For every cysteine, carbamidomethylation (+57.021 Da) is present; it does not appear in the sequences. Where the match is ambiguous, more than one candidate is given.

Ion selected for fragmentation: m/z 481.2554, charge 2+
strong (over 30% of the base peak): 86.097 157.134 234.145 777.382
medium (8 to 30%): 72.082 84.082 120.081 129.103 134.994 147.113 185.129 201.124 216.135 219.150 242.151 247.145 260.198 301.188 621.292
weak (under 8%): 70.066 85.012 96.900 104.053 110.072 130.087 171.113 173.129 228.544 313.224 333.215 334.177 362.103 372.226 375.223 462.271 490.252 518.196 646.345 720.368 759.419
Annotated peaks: 147.113 [y1 +K]; 260.198 [y2 +L]; 375.223 [y3 +D]; 490.252 [y4 +D]; 621.292 [y5 +M]; 720.368 [y6 +V]; 777.382 [y7 +G]; 185.129 [b2 +AL]; 242.151 [b3 +G]; 129.103 [y1-H2O]; 130.087 [y1-NH3]; 157.134 [a2]; 171.113 [internal LG]; 362.103 [internal MDD]; 72.082 [V immonium]; 84.082 [K-NH3 immonium]; 86.097 [L/I immonium]; 104.053 [M immonium]
Call: ALGVMDDLK (prob. 0.99)
Mods: none; Chemical formula: C41H72N10O14S; Share of listed intensity explained: 60%; Bond coverage: 7 of 8; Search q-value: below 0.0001; Protein match: Alpha-1,3-mannosyl-glycoprotein 2-beta-N-acetylglucosaminyltransferase (Mgat1, P27808); Location: 402-410; Organism: Mus musculus; Observed mass: 960.496 Da

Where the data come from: Sample: Mus musculus. Conditions of this sample: material: primary hepatocytes; genotype: liver-specific Cluh knockout. Digestion protease: trypsin. Setup: Q Exactive, HCD.